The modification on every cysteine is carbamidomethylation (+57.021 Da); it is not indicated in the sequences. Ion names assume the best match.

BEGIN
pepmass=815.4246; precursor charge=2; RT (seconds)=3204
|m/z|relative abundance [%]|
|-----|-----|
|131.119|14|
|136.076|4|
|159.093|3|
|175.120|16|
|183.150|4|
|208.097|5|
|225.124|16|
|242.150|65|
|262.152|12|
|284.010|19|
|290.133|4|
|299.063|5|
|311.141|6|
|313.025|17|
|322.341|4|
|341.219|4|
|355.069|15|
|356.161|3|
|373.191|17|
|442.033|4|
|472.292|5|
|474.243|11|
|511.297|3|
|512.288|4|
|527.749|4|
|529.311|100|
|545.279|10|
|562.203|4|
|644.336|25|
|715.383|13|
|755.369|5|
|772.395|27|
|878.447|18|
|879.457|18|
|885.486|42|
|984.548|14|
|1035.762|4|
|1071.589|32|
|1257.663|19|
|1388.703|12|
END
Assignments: 159.093 Imm-W; 175.120 y1; 225.124 b2-NH3; 242.150 b2; 262.152 y2; 341.219 internal VLQ; 356.161 b3-NH3; 373.191 b3; 472.292 y4; 511.297 y5-H2O; 512.288 y5-NH3; 529.311 y5; 644.336 y6; 755.369 y7-NH3; 772.395 y7; 885.486 y8; 984.548 y9; 1071.589 y10; 1257.663 y11; 1388.703 y12
Putative peptide: LQMWSVLQDGPISR
Est. probability: 99%
Chemical formula: C72H116N20O21S
Precursor mass error: +0.1 ppm
Cleavages seen: 11 of 13
Protein: KICSTOR complex protein kaptin (KPTN, Q9Y664)
Species: Homo sapiens
Order not fixed by the main ion series: L1-Q2, P11-I12

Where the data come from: The material is from Homo sapiens. The peptide ions were fragmented by HCD.